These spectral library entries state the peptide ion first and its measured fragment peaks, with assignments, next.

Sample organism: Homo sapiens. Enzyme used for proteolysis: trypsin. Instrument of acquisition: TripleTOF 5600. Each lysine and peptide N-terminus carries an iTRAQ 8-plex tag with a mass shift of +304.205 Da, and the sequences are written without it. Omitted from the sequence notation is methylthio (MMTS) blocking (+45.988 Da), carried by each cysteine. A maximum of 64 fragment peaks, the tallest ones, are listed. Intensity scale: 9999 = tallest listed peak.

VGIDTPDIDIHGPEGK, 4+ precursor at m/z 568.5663
[110.0715, 3315] imm H;[127.0865, 912] internal GP-CO;[139.0847, 1466];[141.0974, 2184];[143.1103, 5839]
[145.1031, 2583];[147.1090, 1467];[153.1108, 1482];[155.0827, 1255] internal GP;[158.0873, 1368]
[163.1082, 1254];[171.0772, 1140];[171.1124, 1824] internal GI;[175.1176, 1026];[185.0927, 1147] internal PD-CO
[189.0872, 1026] internal DT-CO;[195.0893, 918] internal HG;[201.1234, 1368] internal ID-CO;[201.1815, 5971];[203.1837, 1959]
[205.1894, 1140];[213.0870, 2690] internal PD;[217.0826, 1260] internal DT;[219.1939, 3335];[221.1955, 776]
[223.2054, 798];[229.1175, 1141] internal ID;[251.1498, 912] internal IH;[268.1349, 798];[286.1408, 1824] internal GID
[304.2295, 918];[305.2142, 1837] intact tag;[326.1770, 856];[344.1443, 798] internal DID;[366.1794, 862] internal DIH
[376.2870, 1972] a1;[385.2144, 1256];[404.2774, 8305] b1;[418.3078, 1140];[423.1935, 912]
[441.1995, 3684] internal PDID;[451.3184, 3647] y1;[460.2995, 913];[461.3009, 9999] b2;[494.6070, 1597] y11^3+
[508.3367, 2207] y2;[521.2968, 1026] y7^2+;[526.2846, 710];[546.3930, 1710] a3;[551.3340, 798]
[574.3910, 2167] b3;[646.3210, 798];[651.3091, 807];[688.3938, 799];[689.4123, 5165] b4
[691.3453, 1254];[734.4339, 3210] y4;[772.4375, 912] b5-H2O;[791.4507, 3650] y5;[830.4586, 747]
[928.5088, 936];[928.5133, 1141] y6;[1269.7194, 805] y9;[1481.7903, 2281] y11
Reliability: 99%

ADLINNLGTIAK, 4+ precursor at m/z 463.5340
[139.0869, 254];[141.0983, 698];[143.0995, 379];[145.1074, 540];[147.1077, 651]
[153.1079, 758];[167.0463, 221];[184.0750, 444];[185.1284, 223] internal IA;[187.1407, 305]
[200.1378, 411] internal IN-CO;[201.1229, 343];[201.1820, 2381];[203.1830, 559];[205.1912, 413]
[211.1128, 316];[212.0650, 983];[215.1275, 379];[219.1936, 1191];[221.2013, 357]
[223.1987, 316];[226.1579, 189] y1^2+;[228.1342, 853] internal IN;[229.0944, 1240];[233.1315, 221]
[254.1484, 424];[272.1657, 189];[280.1261, 189];[297.1561, 223];[304.2266, 286]
[305.2100, 632] intact tag;[324.1626, 158];[325.1532, 539];[339.2384, 182];[342.0163, 212]
[342.1792, 806];[348.2509, 191] a1;[351.1726, 189];[368.2001, 158];[376.2464, 1442] b1
[448.1773, 221];[450.3176, 286];[451.3176, 3791] y1;[465.2087, 311];[490.2704, 517]
[491.2720, 9999] b2;[521.3472, 223];[522.3547, 3715] y2;[529.8094, 253];[550.3209, 221]
[567.3416, 212];[576.3633, 427] a3;[578.2870, 189];[603.3532, 413];[604.3598, 5292] b3
[635.4355, 287] y3;[689.4626, 221];[717.4437, 1312] b4;[736.4805, 413] y4;[775.4991, 382] y5-H2O
[793.5041, 568] y5;[831.4800, 825] b5;[928.4935, 191] b6-NH3;[945.5382, 738] b6
Reliability: 99%

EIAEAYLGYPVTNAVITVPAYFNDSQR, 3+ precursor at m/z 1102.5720
[136.0757, 2593] imm Y;[141.1012, 507] internal PA-CO;[169.0987, 788] internal PA;[169.1333, 1213] internal PV-CO;[175.1217, 830] y1
[197.1292, 1853] internal PV;[201.1269, 287];[216.0981, 972] internal TN;[254.1535, 255];[269.1299, 287]
[280.1695, 1505];[283.1500, 255];[285.1549, 431] internal NAV;[287.1368, 2252] internal TNA;[296.1992, 351]
[298.1765, 1490] internal PVT;[332.1601, 511] internal PAY;[341.1832, 447];[384.2301, 270];[386.2102, 475]
[390.2093, 1579] y3;[394.2039, 417];[412.2197, 945] internal PVTN;[433.2609, 257];[434.2548, 1705] b1
[455.2606, 351];[465.2451, 353];[466.2408, 633];[483.2619, 2829];[537.3035, 456]
[547.3386, 672] b2;[547.8055, 256];[554.3359, 388];[565.3021, 327];[582.3254, 862] internal PVTNAV
[618.3755, 958] b3;[619.2711, 271] y5;[619.3944, 287];[708.3279, 255];[747.4232, 1698] b4
[766.3569, 297] y6;[818.4442, 2844] b5;[818.5022, 572];[899.9825, 385];[929.4525, 256]
[930.4102, 289];[953.5414, 449];[981.5147, 2234] b6;[1081.4868, 287];[1094.6001, 1953] b7
[1095.5869, 396];[1095.6511, 353];[1097.5045, 9999] y9;[1151.6224, 2459] b8;[1196.5680, 977] y10
[1197.6042, 447];[1286.7028, 705];[1297.6106, 1256] y11;[1314.6851, 3579] b9;[1315.7698, 295]
[1410.7094, 1071] y12;[1509.7810, 1027] y13;[1510.8557, 449];[1796.9366, 1987] b14
Reliability: 99%

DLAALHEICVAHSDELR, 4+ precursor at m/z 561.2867
[110.0719, 9999] imm H;[139.0894, 634];[141.1003, 2007];[143.1035, 951];[145.1026, 884]
[157.1000, 634];[158.0966, 634];[159.1015, 845];[166.0803, 634];[169.0950, 1267]
[169.1336, 1045];[175.1184, 1584] y1;[197.1295, 1194];[201.1848, 1901];[202.1797, 634]
[203.0694, 634];[205.1923, 845];[215.1445, 640];[219.1917, 1690];[221.1958, 1142]
[225.1260, 634];[243.1317, 745] internal EI;[249.0877, 845];[267.1092, 896] internal HE;[288.2047, 1590] y2
[305.2121, 1168] intact tag;[316.1652, 528];[323.2217, 2959];[417.2419, 778] y3;[418.2953, 1448]
[420.2402, 2963] b1;[430.2084, 943];[440.2719, 1722];[442.2755, 1345];[451.3147, 1484]
[463.2801, 1057] b6^2+;[487.2161, 640];[501.2835, 574];[523.1901, 1062];[525.2019, 1479]
[532.2733, 528] y4;[533.3144, 1696] b2;[557.2841, 528];[604.3588, 1652] b3;[619.3009, 2430] y5
[620.3282, 672];[622.3950, 528];[675.4032, 2326] b4;[676.3800, 445];[693.4124, 528]
[735.4355, 430];[741.4227, 1373];[743.9312, 317];[744.3848, 423];[756.3796, 951]
[760.4791, 350] a5;[788.4677, 1200] b5;[789.4503, 345];[808.9463, 317];[827.3961, 845] y7
[971.5706, 317];[1054.5767, 1057] b7;[1075.4507, 745] y9;[1681.9510, 529]
Reliability: 99%

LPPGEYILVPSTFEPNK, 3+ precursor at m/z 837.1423
[136.0766, 2549] imm Y;[139.0906, 372];[141.1008, 743];[143.0995, 637];[145.1053, 1168]
[147.1132, 684];[157.0973, 319];[159.1006, 319];[161.1129, 531];[167.0834, 587]
[185.0944, 531];[201.1821, 1759];[203.1841, 584];[219.1925, 882];[249.1599, 319] internal YI-CO
[268.1304, 1327];[277.1207, 375];[277.1544, 425] internal YI;[284.1245, 372] internal PGE;[286.1492, 584]
[305.2090, 1164];[353.1884, 452];[381.1772, 1760] internal PPGE;[390.3034, 690] a1;[405.2060, 537]
[415.1947, 372];[417.2832, 372];[418.2959, 9999] b1;[427.1906, 478];[447.1814, 375]
[451.3169, 2107] y1;[481.2720, 385];[515.3552, 425] b2;[516.2515, 1012];[517.2379, 372]
[526.2219, 321];[544.2435, 4072] internal PPGEY;[562.2506, 951] internal PSTFE;[612.3372, 504] y8^2+;[629.3292, 779]
[644.3889, 321];[657.3268, 1861] internal PPGEYI;[658.3173, 410];[661.4002, 534];[662.4139, 6943] y3
[664.4014, 534];[742.4011, 441];[770.4067, 1805];[773.4579, 537] y4-H2O;[791.4741, 770]
[798.4750, 2707] b5;[841.4764, 600];[869.4674, 1125];[938.5309, 534] y5;[961.5272, 6259] b6
[1074.5919, 1758];[1074.6102, 380] b7;[1075.6307, 1134];[1126.6006, 334] y7;[1187.6930, 850] b8
[1222.6600, 375];[1223.6603, 4018] y8;[1224.7388, 374];[1286.8076, 374]
Reliability: 99%